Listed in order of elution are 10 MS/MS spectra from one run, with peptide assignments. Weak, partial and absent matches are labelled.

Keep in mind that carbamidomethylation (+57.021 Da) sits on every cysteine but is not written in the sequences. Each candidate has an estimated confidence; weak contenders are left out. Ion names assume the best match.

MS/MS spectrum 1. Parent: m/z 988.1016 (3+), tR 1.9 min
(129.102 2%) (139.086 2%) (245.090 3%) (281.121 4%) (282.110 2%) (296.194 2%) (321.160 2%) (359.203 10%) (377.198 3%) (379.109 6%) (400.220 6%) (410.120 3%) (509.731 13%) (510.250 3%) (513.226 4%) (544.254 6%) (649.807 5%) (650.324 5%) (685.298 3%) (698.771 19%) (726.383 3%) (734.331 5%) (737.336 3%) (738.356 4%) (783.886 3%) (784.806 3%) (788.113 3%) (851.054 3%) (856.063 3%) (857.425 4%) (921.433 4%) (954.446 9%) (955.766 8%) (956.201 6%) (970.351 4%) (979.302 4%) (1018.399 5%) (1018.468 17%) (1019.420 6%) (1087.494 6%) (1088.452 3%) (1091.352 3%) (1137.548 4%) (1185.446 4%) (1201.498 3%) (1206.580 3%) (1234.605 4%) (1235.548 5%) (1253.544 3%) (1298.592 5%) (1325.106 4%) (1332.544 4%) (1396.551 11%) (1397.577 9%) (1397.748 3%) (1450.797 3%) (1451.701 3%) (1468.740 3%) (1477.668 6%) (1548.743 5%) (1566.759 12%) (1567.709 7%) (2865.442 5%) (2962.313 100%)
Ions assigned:
359.203 → y3+ +PSR
737.336 → y7+
1018.468 → y10+ +PPS
509.731 → y10++
1185.446 → y11+ +S[Phospho]
1396.551 → y13+ +PN
698.771 → y13++
1206.580 → b11+
1566.759 → b15+
783.886 → b15++
1087.494 → y11-H3PO4+
544.254 → y11-H3PO4++
1298.592 → y13-H3PO4+
296.194 → b3-H3PO4+
1397.748 → b14-H3PO4+
1477.668 → b14-H2O+
1468.740 → b15-H3PO4+
1548.743 → b15-H2O+
1253.544 → b25-H3PO4++
400.220 → internal PSSK
Assignment: IS[Phospho]LPSSKPTSQSTTAPNS[Phospho]PPSSGSM[Oxidation]PSR, long shot; ISLPS[Phospho]SKPTSQSTTAPNS[Phospho]PPSSGSM[Oxidation]PSR, long shot; ISLPSS[Phospho]KPTSQSTTAPNS[Phospho]PPSSGSM[Oxidation]PSR, long shot; ISLPSSKPTS[Phospho]QSTTAPNS[Phospho]PPSSGSM[Oxidation]PSR, long shot
The site of the modification is ambiguous.

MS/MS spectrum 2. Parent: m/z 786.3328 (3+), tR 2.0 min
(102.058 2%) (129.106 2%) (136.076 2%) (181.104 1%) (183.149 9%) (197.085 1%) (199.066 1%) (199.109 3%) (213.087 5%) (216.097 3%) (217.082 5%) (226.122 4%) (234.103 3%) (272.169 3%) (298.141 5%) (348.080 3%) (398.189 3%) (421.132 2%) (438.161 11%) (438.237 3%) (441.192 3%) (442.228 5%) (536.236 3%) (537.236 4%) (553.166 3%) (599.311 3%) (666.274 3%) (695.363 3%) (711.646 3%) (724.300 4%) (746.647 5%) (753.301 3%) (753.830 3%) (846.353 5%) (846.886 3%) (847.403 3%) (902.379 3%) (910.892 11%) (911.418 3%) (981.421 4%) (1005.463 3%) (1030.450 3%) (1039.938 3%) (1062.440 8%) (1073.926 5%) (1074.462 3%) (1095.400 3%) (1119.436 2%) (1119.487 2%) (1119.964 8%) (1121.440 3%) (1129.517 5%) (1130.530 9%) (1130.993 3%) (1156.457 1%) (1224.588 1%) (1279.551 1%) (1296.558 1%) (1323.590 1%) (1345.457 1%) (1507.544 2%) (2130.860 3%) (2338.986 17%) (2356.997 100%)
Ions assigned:
272.169 → y2+ +PR
846.353 → y15++
910.892 → y16++ +E
438.161 → b4+
537.236 → b5+ +V
666.274 → b6+ +E
753.301 → b7+ +S
846.886 → b16++
911.418 → y17-H3PO4++
421.132 → b4-NH3+
902.379 → b17-H2O++
2356.997 → prec+
Assignment: [Gln->pyro-Glu]-QNPDVESVGANEEPDKEPS[Phospho]PR, likely

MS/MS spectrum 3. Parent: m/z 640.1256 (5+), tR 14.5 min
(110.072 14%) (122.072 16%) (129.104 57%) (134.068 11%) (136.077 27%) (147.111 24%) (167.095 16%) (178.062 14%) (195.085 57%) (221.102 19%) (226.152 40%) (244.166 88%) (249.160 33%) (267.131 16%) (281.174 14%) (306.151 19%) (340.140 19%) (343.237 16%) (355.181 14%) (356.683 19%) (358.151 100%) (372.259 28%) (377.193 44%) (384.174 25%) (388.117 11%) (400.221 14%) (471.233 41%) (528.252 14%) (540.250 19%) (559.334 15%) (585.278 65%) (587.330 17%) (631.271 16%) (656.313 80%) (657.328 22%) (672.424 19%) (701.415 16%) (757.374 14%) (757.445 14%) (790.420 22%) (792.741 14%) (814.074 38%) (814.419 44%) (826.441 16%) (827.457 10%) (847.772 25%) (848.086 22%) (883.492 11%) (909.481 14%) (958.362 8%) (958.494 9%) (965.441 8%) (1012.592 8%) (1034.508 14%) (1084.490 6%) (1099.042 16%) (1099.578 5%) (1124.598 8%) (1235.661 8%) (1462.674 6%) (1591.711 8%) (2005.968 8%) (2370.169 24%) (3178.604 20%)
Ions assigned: no ion series assigned
Assignment: unassigned

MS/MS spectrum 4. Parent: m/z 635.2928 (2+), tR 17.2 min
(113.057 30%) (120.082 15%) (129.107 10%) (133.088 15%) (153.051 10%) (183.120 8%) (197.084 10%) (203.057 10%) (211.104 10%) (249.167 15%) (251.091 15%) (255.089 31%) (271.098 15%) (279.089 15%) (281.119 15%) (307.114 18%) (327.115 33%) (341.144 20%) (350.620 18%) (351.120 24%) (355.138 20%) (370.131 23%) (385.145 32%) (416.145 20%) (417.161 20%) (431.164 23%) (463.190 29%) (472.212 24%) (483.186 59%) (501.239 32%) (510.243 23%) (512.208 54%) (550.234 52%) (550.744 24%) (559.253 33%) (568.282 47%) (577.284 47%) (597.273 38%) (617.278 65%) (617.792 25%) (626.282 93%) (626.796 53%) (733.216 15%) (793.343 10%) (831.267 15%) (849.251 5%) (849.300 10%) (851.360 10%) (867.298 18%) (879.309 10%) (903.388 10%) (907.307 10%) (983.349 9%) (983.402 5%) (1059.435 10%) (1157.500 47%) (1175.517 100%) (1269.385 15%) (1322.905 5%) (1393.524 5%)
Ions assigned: no ion series assigned
Assignment: no peptide assigned

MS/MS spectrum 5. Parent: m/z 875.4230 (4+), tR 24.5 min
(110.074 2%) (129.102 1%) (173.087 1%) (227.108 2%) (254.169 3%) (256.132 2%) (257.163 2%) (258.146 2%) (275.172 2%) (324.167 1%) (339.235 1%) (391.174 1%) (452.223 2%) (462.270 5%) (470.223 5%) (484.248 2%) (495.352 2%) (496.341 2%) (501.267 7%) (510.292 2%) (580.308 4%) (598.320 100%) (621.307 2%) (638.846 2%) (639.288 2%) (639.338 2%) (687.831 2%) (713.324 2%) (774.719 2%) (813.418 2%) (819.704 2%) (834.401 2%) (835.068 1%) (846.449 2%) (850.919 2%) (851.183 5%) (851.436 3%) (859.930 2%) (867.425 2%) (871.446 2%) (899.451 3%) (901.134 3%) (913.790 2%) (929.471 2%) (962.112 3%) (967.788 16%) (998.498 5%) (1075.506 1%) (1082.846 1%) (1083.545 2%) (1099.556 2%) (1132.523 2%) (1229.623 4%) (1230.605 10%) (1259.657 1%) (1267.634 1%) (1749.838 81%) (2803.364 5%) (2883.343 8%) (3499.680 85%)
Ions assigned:
275.172 → y2+ +QK
501.267 → y4+ +PE
598.320 → y5+ +P
899.451 → y8+ +VSD
998.498 → y9+ +V
1099.556 → y10+ +T
687.831 → b12++
834.401 → b22+++
867.425 → b23+++ +V
967.788 → b26+++ +VSD
1075.506 → b29+++ +PPE
129.102 → y1-H2O+
257.163 → y2-H2O+
258.146 → y2-NH3+
484.248 → y4-NH3+
580.308 → y5-H2O+
510.292 → b9-H3PO4++
621.307 → b11-H2O++
638.846 → b12-H3PO4++
2803.364 → b26-H3PO4+
2883.343 → b26-H2O+
850.919 → prec-H3PO4++++
1749.838 → prec++
452.223 → internal NHTV
110.074 → immonium H
Assignment: RPLKPS[Phospho]RSDAADM[Oxidation]LAQVESNHTVVSDPPEQK, toss-up; RPLKPSRS[Phospho]DAADM[Oxidation]LAQVESNHTVVSDPPEQK, toss-up
The site of the modification is ambiguous.

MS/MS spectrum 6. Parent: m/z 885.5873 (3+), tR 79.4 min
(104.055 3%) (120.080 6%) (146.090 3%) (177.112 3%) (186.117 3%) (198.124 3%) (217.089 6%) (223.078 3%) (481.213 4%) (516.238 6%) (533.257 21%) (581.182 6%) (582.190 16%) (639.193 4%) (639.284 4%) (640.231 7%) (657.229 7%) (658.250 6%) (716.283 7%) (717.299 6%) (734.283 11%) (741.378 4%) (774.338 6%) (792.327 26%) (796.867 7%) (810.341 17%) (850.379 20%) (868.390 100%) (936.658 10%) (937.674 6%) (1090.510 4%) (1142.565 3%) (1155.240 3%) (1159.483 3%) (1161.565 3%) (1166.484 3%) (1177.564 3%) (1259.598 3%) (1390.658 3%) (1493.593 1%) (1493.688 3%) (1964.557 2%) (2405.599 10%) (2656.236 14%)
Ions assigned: no ion series assigned
Assignment: no reliable match

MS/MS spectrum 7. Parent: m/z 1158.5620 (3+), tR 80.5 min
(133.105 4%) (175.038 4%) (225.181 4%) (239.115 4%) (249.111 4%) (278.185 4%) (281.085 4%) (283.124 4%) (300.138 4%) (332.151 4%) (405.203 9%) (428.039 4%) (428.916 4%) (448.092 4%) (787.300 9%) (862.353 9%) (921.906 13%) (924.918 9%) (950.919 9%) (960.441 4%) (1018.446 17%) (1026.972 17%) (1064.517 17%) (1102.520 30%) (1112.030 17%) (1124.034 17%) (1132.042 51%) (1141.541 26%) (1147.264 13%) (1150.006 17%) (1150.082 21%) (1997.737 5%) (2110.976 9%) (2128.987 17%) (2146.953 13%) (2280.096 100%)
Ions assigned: no ion series assigned
Assignment: unknown

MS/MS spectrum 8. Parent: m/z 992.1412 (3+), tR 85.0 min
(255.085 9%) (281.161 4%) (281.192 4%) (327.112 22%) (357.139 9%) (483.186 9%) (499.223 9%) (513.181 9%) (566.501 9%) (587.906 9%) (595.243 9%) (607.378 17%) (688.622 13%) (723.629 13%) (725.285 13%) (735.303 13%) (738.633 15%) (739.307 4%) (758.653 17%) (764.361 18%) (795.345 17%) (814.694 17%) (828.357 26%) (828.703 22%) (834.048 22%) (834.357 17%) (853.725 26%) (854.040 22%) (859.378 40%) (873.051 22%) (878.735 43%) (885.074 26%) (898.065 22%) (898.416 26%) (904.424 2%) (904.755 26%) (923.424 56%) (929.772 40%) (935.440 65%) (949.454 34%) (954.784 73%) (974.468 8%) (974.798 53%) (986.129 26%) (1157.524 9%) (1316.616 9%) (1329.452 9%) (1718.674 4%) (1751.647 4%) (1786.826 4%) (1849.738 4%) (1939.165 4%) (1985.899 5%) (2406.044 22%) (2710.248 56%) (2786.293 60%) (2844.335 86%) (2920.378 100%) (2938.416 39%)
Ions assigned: no ion series assigned
Assignment: unidentified

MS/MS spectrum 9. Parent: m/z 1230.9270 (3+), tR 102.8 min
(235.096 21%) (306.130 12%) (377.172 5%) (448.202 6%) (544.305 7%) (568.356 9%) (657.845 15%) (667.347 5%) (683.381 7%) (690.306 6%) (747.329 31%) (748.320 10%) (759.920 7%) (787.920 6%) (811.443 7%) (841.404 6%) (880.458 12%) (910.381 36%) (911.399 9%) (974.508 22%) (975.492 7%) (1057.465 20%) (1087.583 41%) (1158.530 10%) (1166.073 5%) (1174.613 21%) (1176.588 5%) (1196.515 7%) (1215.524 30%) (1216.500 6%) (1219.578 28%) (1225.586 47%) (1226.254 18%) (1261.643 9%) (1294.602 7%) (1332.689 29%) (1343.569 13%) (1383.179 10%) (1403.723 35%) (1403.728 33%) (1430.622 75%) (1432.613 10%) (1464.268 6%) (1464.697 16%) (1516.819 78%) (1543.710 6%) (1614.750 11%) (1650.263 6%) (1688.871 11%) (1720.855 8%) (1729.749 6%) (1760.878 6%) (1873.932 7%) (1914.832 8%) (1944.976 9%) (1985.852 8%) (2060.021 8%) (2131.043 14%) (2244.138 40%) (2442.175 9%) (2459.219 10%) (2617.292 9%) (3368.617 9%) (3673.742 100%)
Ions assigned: no ion series assigned
Assignment: no reliable match

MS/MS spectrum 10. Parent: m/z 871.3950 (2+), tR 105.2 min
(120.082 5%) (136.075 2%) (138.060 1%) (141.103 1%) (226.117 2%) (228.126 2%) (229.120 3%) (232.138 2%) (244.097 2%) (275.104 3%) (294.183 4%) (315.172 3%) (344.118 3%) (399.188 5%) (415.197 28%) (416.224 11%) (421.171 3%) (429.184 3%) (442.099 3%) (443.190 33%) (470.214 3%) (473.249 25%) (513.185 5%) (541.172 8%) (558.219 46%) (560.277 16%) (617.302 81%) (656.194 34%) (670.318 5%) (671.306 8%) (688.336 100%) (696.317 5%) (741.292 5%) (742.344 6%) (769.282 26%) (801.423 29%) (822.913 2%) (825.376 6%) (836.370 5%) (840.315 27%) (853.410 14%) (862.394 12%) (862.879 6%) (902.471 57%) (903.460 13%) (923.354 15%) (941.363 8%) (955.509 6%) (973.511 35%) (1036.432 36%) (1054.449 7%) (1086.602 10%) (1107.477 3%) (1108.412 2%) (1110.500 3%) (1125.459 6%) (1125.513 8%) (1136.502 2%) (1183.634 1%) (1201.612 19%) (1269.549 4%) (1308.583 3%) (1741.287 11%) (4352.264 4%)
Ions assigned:
232.138 → y2+ +GR
416.224 → y4+ +PS
473.249 → y5+ +G
560.277 → y6+ +S
617.302 → y7+ +G
688.336 → y8+ +A
801.423 → y9+ +I
902.471 → y10+ +T
973.511 → y11+ +A
1086.602 → y12+ +L
1201.612 → y13+ +D
275.104 → b2+ +[Gln->pyro-Glu]-QY
442.099 → b3+ +S[Phospho]
541.172 → b4+ +V
656.194 → b5+ +D
769.282 → b6+ +L
840.315 → b7+ +A
941.363 → b8+ +T
1054.449 → b9+ +I
1269.549 → b12+ +AGS
670.318 → y8-H2O+
955.509 → y11-H2O+
344.118 → b3-H3PO4+
443.190 → b4-H3PO4+
558.219 → b5-H3PO4+
671.306 → b6-H3PO4+
742.344 → b7-H3PO4+
923.354 → b8-H2O+
1036.432 → b9-H2O+
1107.477 → b10-H2O+
862.394 → prec-H2O++
862.879 → prec-NH3++
229.120 → internal DL
136.075 → immonium Y
Assignment: [Gln->pyro-Glu]-QYS[Phospho]VDLATIAGSGPSGR, near certain

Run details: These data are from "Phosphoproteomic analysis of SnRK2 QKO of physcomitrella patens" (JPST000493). Conditions of this sample: organism: Physcomitrella patens. Digestion protease: trypsin. MS/MS acquired on TripleTOF 5600.